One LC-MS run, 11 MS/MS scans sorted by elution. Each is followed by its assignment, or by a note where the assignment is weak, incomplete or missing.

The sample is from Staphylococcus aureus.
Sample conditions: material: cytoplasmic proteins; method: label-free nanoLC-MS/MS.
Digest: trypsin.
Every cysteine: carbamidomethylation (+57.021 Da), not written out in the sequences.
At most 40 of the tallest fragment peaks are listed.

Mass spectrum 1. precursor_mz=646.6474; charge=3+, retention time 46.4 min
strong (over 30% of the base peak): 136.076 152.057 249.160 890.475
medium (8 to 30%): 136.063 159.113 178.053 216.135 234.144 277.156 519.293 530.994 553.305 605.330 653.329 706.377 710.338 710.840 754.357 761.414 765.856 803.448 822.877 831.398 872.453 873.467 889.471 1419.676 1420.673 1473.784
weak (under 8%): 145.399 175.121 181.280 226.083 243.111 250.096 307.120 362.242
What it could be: {"YLNQN(deam)DATQQGVNEKSK": "moderate, 70%", "YLNQNDATQ(deam)QGVNEKSK": "very low, 10%", "something unlisted": "very low, 20%"}
Measured neutral mass: 1936.920 Da
Fragment annotation, taking the likeliest candidate: 136.076 imm Y | 216.135 y2-H2O | 234.144 y2 | 243.111 internal-NQ | 249.160 a2 | 277.156 b2 | 362.242 y3 | 605.330 y5 | 710.338 y13++ | 710.840 y13++ M+1 | 761.414 y7 | 765.856 y14-NH3++ | 822.877 y15-NH3++ | 831.398 y15++ | 872.453 y8-NH3 | 889.471 y8 | 1419.676 y13 | 1420.673 y13 M+1

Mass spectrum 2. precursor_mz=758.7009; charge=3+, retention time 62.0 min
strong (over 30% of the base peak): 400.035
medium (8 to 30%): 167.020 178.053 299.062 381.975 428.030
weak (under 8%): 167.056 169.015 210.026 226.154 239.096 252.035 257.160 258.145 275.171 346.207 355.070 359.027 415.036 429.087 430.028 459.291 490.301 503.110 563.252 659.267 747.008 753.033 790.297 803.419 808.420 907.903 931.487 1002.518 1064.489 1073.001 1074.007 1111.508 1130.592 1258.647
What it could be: {"KNEGDDMPKQQAQQTDIAQK picked at isotope +1": "very high, 99%"}
Modifications: none
Intensity explained: 20%
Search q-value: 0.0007
Measured neutral mass: 2273.081 Da (M+1 peak)
Order not shown by the fragments: N2-D6, P8-K9, Q14-D16, Q19-K20
Fragment annotation: 257.160 y2-H2O | 258.145 y2-NH3 | 275.171 y2 | 346.207 y3 | 459.291 y4 | 563.252 b10-H2O++ | 659.267 b6 | 790.297 b7 | 803.419 y7 | 907.903 b16++ | 931.487 y8 | 1002.518 y9 | 1064.489 y19-NH3++ | 1073.001 y19++ | 1130.592 y10 | 1258.647 y11

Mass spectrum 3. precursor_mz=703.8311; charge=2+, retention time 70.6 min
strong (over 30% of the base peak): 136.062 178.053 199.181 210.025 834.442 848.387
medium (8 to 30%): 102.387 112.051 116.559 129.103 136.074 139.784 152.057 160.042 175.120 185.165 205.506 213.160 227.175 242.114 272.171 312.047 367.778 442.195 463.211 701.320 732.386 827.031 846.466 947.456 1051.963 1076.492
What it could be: {"TGTAEVFQN(deam)GEPR": "high, 95%"}
Modifications: deamidation on N9
Intensity explained: 23%
Measured neutral mass: 1405.648 Da
Order not shown by the fragments: T1-A4, Q8-E11
Fragment annotation: 175.120 y1 | 242.114 b3-H2O | 272.171 y2 | 442.195 b5-H2O | 701.320 y6 | 848.387 y7 | 947.456 y8 | 1076.492 y9

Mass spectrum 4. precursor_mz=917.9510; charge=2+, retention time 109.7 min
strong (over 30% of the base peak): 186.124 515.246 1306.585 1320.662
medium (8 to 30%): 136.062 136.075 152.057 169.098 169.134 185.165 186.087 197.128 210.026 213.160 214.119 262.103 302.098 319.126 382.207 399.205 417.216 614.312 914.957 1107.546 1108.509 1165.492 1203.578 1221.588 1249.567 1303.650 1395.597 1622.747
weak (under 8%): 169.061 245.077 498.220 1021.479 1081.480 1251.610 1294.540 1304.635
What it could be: {"NVGGDNVDIHSIVPVGQD": "high, 90%"}
Modifications: none
Intensity explained: 61%
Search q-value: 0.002
Measured neutral mass: 1833.887 Da
Order not shown by the fragments: N1-V2, G3-H10, P14-V15, Q17-D18
Fragment annotation: 169.134 internal-VP-CO | 185.165 internal-IV-CO | 186.087 internal-GQ | 186.124 a2 | 197.128 internal-VP | 213.160 internal-IV | 214.119 b2 | 245.077 y2-NH3 | 262.103 y2 | 302.098 y3-NH3 | 319.126 y3 | 382.207 internal-PVGQ | 498.220 y5-NH3 | 515.246 y5 | 614.312 y6 | 1021.479 b10 | 1108.509 b11 | 1203.578 b12-H2O | 1221.588 b12 | 1303.650 b13-NH3 | 1320.662 b13

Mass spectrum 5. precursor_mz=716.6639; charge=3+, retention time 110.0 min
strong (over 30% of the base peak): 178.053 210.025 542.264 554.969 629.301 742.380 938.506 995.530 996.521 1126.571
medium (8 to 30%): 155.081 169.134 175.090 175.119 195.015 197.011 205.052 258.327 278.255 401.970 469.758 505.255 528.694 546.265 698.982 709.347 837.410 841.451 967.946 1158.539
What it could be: {"LGN(deam)GFDADTEMGPVISTEHR picked at isotope +1": "high, 90%"}
Modifications: deamidation on N3
Intensity explained: 48%
Measured neutral mass: 2146.970 Da (M+1 peak)
Order not shown by the fragments: L1-E10, T17-H19
Fragment annotation: 155.081 internal-GP | 175.119 y1 | 469.758 y8++ | 542.264 y4 | 629.301 y5 | 742.380 y6 | 841.451 y7 | 938.506 y8 | 995.530 y9 | 1126.571 y10

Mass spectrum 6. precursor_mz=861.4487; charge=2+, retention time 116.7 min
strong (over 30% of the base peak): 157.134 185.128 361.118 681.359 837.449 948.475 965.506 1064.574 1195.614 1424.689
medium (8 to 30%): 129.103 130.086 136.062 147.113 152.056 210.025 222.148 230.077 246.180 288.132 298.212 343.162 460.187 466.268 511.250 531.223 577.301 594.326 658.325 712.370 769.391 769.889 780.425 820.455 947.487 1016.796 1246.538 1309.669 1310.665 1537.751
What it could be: {"ALLN(deam)NMVQGVSQGYVK": "low, 50%", "ALLNN(deam)MVQGVSQGYVK": "low, 45%"}
Source protein: Large ribosomal subunit protein uL6 (rplF, Q99S36)
Position in protein: 70-85
Measured neutral mass: 1720.883 Da
Fragment annotation, taking the likeliest candidate: 129.103 y1-H2O | 130.086 y1-NH3 | 147.113 y1 | 157.134 a2 | 185.128 b2 | 230.077 internal-N(deam)N | 246.180 y2 | 298.212 b3 | 343.162 internal-LN(deam)N | 361.118 internal-N(deam)NM | 460.187 internal-N(deam)NMV | 466.268 y4 | 577.301 y5-NH3 | 594.326 y5 | 658.325 b6 | 681.359 y6 | 769.391 y14++ | 769.889 y14++ M+1 | 780.425 y7 | 837.449 y8 | 947.487 y9-H2O | 948.475 y9-NH3 | 965.506 y9 | 1064.574 y10 | 1195.614 y11 | 1309.669 y12 | 1424.689 y13 | 1537.751 y14

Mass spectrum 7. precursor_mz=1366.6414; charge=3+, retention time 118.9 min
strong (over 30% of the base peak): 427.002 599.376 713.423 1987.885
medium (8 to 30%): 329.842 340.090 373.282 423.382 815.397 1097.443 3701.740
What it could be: {"STSTTAPKTNTNVTNAGYSLVDDEDDNSENQINPELIK picked at isotope +2": "very low, 20%", "STSTTAPKTNTNVTN(deam)AGYSLVDDEDDNSENQINPELIK picked at isotope +1": "very low, 10%", "STSTTAPKTN(deam)TNVTNAGYSLVDDEDDNSENQINPELIK picked at isotope +1": "very low, 10%", "STSTTAPKTNTN(deam)VTNAGYSLVDDEDDNSENQINPELIK picked at isotope +1": "very low, 10%", "something unlisted": "low, 50%"}
Measured neutral mass: 4096.902 Da (M+2 peak)
Fragment annotation, taking the likeliest candidate: 373.282 y3 | 599.376 y5 | 713.423 y6 | 815.397 b17-NH3++ | 1987.885 y17 | 3701.740 y34-H2O

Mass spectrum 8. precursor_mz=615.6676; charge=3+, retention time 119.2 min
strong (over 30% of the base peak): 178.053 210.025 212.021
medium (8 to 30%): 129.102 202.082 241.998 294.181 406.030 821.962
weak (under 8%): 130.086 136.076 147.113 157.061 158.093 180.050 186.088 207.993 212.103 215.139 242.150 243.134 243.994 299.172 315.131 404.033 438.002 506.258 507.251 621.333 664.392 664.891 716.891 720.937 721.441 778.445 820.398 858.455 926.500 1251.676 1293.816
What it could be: {"SNSDLNIERINELAKK picked at isotope +1": "high, 90%"}
Modifications: none
Intensity explained: 21%
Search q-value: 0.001
Source protein: UPF0291 protein SAV1341 (SAV1341, P60074)
Position in protein: 2-17
Measured neutral mass: 1843.981 Da (M+1 peak)
Order not shown by the fragments: S1-N2, N6-K15
Fragment annotation: 129.102 y1-H2O | 130.086 y1-NH3 | 147.113 y1 | 202.082 b2 | 664.392 y11++ | 664.891 y11++ M+1 | 720.937 y12++ | 721.441 y12++ M+1 | 778.445 y13++ | 821.962 y14++

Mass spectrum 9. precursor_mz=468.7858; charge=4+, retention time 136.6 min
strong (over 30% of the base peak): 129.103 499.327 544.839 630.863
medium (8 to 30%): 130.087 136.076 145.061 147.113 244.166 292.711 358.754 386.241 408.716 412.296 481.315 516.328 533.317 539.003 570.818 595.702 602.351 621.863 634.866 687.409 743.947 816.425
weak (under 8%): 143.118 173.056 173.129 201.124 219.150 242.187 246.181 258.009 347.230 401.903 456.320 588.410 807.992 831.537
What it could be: unassigned
Measured neutral mass: 1871.114 Da

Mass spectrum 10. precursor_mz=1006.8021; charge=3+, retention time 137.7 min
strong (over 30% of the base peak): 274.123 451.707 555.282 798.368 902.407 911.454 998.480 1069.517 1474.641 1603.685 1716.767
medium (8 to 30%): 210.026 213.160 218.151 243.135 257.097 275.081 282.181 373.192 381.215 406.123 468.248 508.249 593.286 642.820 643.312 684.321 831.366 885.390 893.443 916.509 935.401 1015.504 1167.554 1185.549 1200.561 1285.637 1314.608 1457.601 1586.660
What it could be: {"ICVN(deam)GTANALSTVLECNMASLNESSYAK": "high, 90%", "ICVNGTAN(deam)ALSTVLECNMASLNESSYAK": "very low, 5%"}
Modifications: deamidation on N4
Intensity explained: 80%
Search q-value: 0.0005
Measured neutral mass: 3017.384 Da
Order not shown by the fragments: I1-C2, N4-N8, S11-V13, A27-K28
Fragment annotation, taking the likeliest candidate: 213.160 internal-VL | 218.151 y2 | 243.135 internal-LE | 274.123 b2 | 275.081 internal-CN | 373.192 b3 | 381.215 y3 | 406.123 internal-CNM | 468.248 y4 | 555.282 y5 | 684.321 y6 | 798.368 y7 | 831.366 b8 | 885.390 b9-NH3 | 893.443 y8-H2O | 902.407 b9 | 911.454 y8 | 998.480 y9 | 1015.504 b10 | 1069.517 y10 | 1185.549 b12-H2O | 1200.561 y11 | 1314.608 y12 | 1457.601 y13-NH3 | 1474.641 y13 | 1586.660 y14-NH3 | 1603.685 y14 | 1716.767 y15

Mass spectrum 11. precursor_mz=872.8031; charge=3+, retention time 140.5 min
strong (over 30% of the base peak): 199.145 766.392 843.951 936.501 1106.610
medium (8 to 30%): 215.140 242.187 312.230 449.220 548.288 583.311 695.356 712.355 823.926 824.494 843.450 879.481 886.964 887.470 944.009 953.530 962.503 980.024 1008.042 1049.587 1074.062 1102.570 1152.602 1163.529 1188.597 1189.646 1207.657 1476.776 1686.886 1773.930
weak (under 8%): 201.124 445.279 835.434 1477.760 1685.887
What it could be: {"VVITGMGALSPIGNDVKTTWENALK picked at isotope +2": "low, 55%", "VVITGMGALSPIGN(deam)DVKTTWENALK picked at isotope +1": "very low, 35%"}
Source protein: 3-oxoacyl-[acyl-carrier-protein] synthase 2 (fabF, Q99VA6)
Position in protein: 7-31
Measured neutral mass: 2615.387 Da (M+2 peak)
Fragment annotation, taking the likeliest candidate: 199.145 b2 | 312.230 b3 | 445.279 y4 | 843.450 y15++ | 843.951 y15++ M+1 | 886.964 y16++ | 887.470 y16++ M+1 | 962.503 y8 | 1685.887 y15 | 1686.886 y15 M+1
Probable co-eluting peptide: IKPGDTIVEPTSGNTGIGLAFVCAAK [z=3] - 242.187 b2 | 449.220 y4 | 548.288 y5 | 695.356 y6 | 766.392 y7 | 824.494 b8 | 879.481 y8 | 936.501 y9 | 953.530 b9 | 1049.587 y10 | 1106.610 y11 | 1207.657 y12